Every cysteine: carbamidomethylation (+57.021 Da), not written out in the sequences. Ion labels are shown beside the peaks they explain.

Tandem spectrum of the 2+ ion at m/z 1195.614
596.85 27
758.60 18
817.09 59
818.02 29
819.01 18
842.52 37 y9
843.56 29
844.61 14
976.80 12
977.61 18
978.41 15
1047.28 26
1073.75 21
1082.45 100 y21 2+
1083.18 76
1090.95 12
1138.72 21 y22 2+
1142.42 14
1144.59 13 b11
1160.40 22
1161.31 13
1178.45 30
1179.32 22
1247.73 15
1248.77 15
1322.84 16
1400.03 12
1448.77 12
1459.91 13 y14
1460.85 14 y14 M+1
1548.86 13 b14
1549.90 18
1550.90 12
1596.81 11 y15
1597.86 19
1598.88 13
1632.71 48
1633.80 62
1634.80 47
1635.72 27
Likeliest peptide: NIPLGAEVHNVEFQPGSGGQLAR
Reliability: 90%
Next best: -
Mods: none; Calculated mass: 2389.2139 Da; Intensity explained: 22%; Source protein: Large ribosomal subunit protein uL2c (rpl2, Q8HTL2); Species: Chlamydomonas reinhardtii; Measured neutral mass: 2389.213 Da

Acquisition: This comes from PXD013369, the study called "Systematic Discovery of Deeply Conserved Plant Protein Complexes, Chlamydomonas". The sample was taken from Chlamydomonas reinhardtii. Co-fractionation mass spectrometry (CF-MS) of Chlamydomonas reinhardtii native protein extracts, used to find conserved plant protein complexes. Whole-organism extract of strain UTEX 90 was separated by size exclusion and by ion exchange chromatography. An attempted nuclear extract of the cell-wall-less strain UTEX 2337 was separated by size exclusion. Each fraction was analysed by LC-MS/MS. Experimental condition: run type: fraction series; strain: UTEX 2337 (cell wall-less); material: whole cells; extract: nuclear extract (CelLytic PN kit); method: size exclusion fractionation (BioSep-SEC-s4000), Orbitrap Fusion; fraction: 27. enzyme=trypsin. Fragments were measured at unit resolution, so match them within 0.5 m/z.